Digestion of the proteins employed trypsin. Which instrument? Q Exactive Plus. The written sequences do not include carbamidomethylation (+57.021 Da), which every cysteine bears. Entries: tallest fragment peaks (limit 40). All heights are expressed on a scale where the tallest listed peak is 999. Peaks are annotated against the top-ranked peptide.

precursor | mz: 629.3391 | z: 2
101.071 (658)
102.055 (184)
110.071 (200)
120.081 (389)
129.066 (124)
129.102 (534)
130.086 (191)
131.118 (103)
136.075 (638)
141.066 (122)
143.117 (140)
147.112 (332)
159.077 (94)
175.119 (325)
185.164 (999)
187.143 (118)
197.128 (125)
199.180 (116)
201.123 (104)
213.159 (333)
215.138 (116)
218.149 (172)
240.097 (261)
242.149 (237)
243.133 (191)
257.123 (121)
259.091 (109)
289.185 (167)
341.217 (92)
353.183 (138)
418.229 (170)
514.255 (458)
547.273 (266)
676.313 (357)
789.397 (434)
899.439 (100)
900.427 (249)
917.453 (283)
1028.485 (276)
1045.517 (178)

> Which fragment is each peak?
101.071 = immonium Q; 102.055 = immonium E; 129.102 = y1-H2O; 130.086 = y1-NH3; 147.112 = y1; 185.164 = a2; 201.123 = y2-NH3; 213.159 = b2; 215.138 = LE-CO internal; 218.149 = y2; 242.149 = LQ internal; 243.133 = LE internal; 257.123 = QQ internal; 259.091 = EE internal; 289.185 = y3; 341.217 = b3; 418.229 = y4; 514.255 = y9-H2O++; 547.273 = y5; 676.313 = y6; 789.397 = y7; 899.439 = y8-H2O; 900.427 = y8-NH3; 917.453 = y8; 1028.485 = y9-NH3; 1045.517 = y9

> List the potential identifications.
VLQQLEEEAAK
Chance of being right: 0.99
Also possible: none

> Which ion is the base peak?
At m/z 185.164: a2, corresponding to the first 2 residues (VL), charge 1+, minus CO.

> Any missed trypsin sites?
Zero.